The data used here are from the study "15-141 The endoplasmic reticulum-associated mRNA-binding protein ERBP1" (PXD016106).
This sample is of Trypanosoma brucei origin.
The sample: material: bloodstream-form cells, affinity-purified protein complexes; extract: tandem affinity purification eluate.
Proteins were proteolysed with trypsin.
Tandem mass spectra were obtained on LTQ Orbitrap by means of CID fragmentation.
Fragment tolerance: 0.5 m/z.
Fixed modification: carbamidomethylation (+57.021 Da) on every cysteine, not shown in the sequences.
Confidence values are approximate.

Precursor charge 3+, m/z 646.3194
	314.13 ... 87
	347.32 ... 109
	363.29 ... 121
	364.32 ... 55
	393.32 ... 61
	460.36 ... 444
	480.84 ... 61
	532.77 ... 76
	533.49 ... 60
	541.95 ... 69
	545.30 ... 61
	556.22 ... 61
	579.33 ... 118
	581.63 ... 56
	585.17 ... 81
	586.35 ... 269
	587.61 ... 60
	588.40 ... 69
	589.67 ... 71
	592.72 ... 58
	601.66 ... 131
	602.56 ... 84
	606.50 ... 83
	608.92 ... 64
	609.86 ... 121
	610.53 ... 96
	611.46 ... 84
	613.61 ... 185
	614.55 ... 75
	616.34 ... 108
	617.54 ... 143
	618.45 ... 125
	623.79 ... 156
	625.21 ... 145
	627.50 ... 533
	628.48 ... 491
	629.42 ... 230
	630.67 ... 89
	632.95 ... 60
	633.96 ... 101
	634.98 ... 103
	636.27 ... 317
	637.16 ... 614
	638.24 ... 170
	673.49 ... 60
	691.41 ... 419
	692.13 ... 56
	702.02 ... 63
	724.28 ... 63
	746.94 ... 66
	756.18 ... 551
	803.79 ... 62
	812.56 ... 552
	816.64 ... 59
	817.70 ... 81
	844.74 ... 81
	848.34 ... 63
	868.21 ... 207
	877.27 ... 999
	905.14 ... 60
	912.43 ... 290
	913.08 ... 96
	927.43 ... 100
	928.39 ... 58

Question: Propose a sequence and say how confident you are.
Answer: IAELEVAM(+15.99)NEHSHELAK
How sure: 99%
Competing matches: n/a

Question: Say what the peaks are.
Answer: 314.13 [b3], 460.36 [y4], 532.77 [y9(2+)], 556.22 [b5], 585.17 [y15(3+)], 606.50 [y10(2+)], 627.50 [b11(2+)], 691.41 [y12(2+)], 756.18 [y13(2+)], 812.56 [y14(2+)], 877.27 [y15(2+)], 912.43 [y16(2+)]